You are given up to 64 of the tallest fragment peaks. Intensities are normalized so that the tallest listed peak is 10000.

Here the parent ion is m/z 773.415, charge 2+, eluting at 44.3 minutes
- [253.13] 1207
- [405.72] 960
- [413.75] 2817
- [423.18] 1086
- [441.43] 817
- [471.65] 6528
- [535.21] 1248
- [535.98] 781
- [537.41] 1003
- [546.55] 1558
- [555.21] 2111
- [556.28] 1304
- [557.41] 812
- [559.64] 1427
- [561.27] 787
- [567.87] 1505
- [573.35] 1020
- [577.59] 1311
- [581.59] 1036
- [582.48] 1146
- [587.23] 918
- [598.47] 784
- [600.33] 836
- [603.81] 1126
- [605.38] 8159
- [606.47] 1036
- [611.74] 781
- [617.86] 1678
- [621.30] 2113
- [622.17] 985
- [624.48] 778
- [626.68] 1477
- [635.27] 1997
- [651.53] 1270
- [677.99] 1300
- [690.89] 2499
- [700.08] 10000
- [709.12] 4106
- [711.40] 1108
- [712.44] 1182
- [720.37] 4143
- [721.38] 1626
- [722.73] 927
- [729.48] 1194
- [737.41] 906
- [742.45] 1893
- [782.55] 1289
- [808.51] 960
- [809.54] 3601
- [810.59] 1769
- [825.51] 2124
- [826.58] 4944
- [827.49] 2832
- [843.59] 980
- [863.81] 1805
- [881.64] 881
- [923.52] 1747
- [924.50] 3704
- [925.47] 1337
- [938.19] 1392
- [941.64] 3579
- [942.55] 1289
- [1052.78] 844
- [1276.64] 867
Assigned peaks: 605.38 = y5 | 720.37 = y6 +D | 1276.64 = y11 | 598.47 = b5 | 711.40 = b6 +L | 826.58 = b7 +D | 941.64 = b8 +D | 471.65 = b8²⁺ | 700.08 = b12²⁺ | 253.13 = b2-NH3 | 808.51 = b7-H2O | 809.54 = b7-NH3 | 923.52 = b8-H2O | 924.50 = b8-NH3 | 606.47 = y5 iso1 | 721.38 = y6 iso1 | 810.59 = b7-NH3 iso1 | 827.49 = b7 iso1 | 925.47 = b8-NH3 iso1 | 942.55 = b8 iso1
Match: IRATRLDDKTVEE
Probability correct: 99%
Molecular formula: C64H112N20O24
Intensity explained: 50%
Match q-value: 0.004
Protein match: Putative glycine--tRNA ligase (grs1, Q10179)
Protein positions: 148-160
Organism: Schizosaccharomyces pombe
Precursor neutral mass: 1544.815 Da
Order not shown by the fragments: I1-R2, A3-R5, K9-E12

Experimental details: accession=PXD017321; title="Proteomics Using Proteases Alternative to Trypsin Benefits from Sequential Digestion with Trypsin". The sample was prepared from Schizosaccharomyces pombe OY26. Sample details: strain: oy26; material: whole cell lysate; extract: in-gel digest with GluC. Digested with Glu-C. Instrument used: LTQ Orbitrap Elite. Fragmentation used: CID. The fragment scans are low resolution (about ±0.5 m/z).